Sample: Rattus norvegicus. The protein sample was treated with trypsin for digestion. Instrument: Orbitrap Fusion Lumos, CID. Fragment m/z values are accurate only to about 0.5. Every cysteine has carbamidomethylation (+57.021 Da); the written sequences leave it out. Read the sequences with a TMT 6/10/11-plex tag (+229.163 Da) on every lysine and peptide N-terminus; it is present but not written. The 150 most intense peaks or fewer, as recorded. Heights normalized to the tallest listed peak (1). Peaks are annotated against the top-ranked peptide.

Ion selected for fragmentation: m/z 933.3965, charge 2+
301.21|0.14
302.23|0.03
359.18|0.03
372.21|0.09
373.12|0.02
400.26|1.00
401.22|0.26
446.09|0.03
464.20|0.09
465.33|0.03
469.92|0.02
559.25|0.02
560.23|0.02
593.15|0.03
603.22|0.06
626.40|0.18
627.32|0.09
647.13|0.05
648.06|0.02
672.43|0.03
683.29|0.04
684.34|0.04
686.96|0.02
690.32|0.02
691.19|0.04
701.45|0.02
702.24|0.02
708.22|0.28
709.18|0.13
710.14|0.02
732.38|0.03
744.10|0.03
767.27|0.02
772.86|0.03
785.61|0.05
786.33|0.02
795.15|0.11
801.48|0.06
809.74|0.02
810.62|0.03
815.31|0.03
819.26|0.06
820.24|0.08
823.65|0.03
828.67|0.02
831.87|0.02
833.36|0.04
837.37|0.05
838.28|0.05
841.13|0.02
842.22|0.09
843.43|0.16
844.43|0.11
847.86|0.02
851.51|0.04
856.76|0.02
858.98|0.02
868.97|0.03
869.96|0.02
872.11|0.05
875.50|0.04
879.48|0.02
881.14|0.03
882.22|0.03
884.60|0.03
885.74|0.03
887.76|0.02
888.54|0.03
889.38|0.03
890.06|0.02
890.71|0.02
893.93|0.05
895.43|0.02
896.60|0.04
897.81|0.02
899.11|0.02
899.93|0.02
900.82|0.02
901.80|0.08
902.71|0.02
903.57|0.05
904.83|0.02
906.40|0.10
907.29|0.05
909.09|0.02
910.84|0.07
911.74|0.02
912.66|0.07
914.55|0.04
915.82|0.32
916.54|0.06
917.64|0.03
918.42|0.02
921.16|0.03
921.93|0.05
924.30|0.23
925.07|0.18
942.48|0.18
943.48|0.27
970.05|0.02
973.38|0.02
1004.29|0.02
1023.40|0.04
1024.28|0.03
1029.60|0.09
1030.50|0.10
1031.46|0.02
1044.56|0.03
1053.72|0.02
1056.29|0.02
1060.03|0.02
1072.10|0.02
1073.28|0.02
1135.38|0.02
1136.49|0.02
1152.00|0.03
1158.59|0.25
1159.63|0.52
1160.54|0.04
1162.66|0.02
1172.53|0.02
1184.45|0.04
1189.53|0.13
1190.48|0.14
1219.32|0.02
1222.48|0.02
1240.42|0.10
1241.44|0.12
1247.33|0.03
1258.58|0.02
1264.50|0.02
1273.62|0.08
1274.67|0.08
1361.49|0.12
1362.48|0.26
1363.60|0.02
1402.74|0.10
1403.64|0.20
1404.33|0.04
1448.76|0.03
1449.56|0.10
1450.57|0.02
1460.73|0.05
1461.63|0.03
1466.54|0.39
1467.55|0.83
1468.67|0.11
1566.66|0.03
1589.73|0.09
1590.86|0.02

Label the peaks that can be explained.
301.21 (b1), 372.21 (a2), 400.26 (b2), 401.22 (b2 13C), 464.20 (y5), 465.33 (y5 13C), 593.15 (y6), 626.40 (b4), 627.32 (b4 13C), 690.32 (y7-H2O), 708.22 (y7), 709.18 (y7 13C), 819.26 (y8-H2O), 837.37 (y8), 843.43 (b6), 844.43 (b6 13C), 906.40 (y9-H2O), 907.29 (y9-H2O 13C), 914.55 (a7), 924.30 (y9), 942.48 (b7), 1023.40 (y10), 1024.28 (y10 13C), 1029.60 (b8), 1158.59 (b9), 1240.42 (y12), 1273.62 (b10), 1274.67 (b10 13C), 1402.74 (b11), 1466.54 (y14)

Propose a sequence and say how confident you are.
AVPEGCVSEDEGEGDS (99%)